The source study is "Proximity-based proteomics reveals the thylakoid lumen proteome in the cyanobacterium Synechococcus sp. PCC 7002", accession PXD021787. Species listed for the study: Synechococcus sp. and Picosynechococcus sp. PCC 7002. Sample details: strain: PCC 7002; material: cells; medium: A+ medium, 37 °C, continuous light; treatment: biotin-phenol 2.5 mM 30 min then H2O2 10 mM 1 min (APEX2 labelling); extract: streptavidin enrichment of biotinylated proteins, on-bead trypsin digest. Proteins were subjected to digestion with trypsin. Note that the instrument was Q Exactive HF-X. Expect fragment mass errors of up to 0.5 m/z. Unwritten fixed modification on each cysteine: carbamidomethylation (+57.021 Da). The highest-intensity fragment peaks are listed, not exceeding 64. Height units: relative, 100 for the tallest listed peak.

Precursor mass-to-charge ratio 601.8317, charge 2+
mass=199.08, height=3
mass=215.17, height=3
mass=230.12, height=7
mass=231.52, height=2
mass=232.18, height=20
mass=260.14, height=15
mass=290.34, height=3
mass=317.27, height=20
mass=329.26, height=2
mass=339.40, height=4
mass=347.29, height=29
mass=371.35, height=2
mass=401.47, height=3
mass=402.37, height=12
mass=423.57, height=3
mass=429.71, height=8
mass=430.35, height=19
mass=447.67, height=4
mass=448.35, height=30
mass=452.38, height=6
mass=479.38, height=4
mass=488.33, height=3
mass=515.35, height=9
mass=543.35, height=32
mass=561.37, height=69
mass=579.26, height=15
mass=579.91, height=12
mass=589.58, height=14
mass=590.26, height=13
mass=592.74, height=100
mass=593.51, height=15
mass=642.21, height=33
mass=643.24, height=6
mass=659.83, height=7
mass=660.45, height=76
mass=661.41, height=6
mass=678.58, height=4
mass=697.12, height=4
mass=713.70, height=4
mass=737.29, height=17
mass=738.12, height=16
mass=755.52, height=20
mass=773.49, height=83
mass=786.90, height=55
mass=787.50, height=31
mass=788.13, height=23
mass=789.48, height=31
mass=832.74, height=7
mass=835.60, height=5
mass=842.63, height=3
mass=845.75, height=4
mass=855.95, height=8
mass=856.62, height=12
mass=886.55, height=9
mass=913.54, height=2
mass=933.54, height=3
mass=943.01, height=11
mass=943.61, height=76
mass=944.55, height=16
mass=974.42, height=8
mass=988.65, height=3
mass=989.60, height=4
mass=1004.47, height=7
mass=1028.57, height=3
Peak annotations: a2 = 232.18 | b2 = 260.14 | y2 = 290.34 | b3 = 317.27 | y3-H2O = 329.26 | y3 = 347.29 | a4 = 402.37 | b4 = 430.35 | y4 = 448.35 | a5 = 515.35 | b5 = 543.35 | y5 = 561.37 | prec-H2O++ = 592.74 | y6 = 660.45 | y6 iso1 = 661.41 | b7 = 755.52 | y7 = 773.49 | b8 = 856.62 | y8 = 886.55 | b9 = 913.54 | y9 = 943.61 | y9 iso1 = 944.55 | b10 = 1028.57
Assignment: CVGLLVITGDR (99%)
Calculated monoisotopic mass: 1201.6489 Da
Error: -0.0 ppm
Backbone bonds with an ion: 9 of 10
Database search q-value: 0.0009
Protein match: ATP synthase gamma chain (atpG, B1XHY7)
Residues: 77-87